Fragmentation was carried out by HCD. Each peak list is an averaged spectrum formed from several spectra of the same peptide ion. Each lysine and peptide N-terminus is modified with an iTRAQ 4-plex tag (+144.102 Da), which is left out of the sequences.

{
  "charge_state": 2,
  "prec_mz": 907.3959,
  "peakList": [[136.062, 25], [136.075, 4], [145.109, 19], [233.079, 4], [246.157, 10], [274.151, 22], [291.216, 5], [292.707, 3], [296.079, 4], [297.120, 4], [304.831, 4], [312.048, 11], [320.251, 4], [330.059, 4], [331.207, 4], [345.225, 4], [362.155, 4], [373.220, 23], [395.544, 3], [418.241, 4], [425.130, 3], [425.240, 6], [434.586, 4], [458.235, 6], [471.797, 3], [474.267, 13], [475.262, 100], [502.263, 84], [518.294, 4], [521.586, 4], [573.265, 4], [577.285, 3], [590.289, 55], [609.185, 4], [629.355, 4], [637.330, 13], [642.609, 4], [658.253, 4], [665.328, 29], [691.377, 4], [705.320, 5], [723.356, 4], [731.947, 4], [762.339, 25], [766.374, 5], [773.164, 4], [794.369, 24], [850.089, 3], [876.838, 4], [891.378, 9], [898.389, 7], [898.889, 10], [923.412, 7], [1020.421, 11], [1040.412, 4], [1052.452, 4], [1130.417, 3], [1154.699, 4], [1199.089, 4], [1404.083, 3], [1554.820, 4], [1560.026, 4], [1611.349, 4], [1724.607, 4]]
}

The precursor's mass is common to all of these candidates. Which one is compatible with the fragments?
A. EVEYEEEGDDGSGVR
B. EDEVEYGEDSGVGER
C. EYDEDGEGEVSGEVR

Chosen: A (EVEYEEEGDDGSGVR). Tally of matched b and y ions: 15 for A, 1 for B and 1 for C.

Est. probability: 0.99
Assignments: 136.08 imm(Y), 145.11 cleaved tag, 246.16 a1, 274.15 b1, 331.21 y3, 345.23 a2, 373.22 b2, 418.24 y4, 458.24 y5-NH3, 474.27 a3, 475.26 y5, 502.26 b3, 573.27 y6-NH3, 590.29 y6, 637.33 a4, 665.33 b4, 705.32 y7, 762.34 y8, 766.37 a5, 794.37 b5, 891.38 y9, 898.39 parent-H2O 2+, 898.89 parent-NH3 2+, 923.41 b6, 1020.42 y10, 1052.45 b7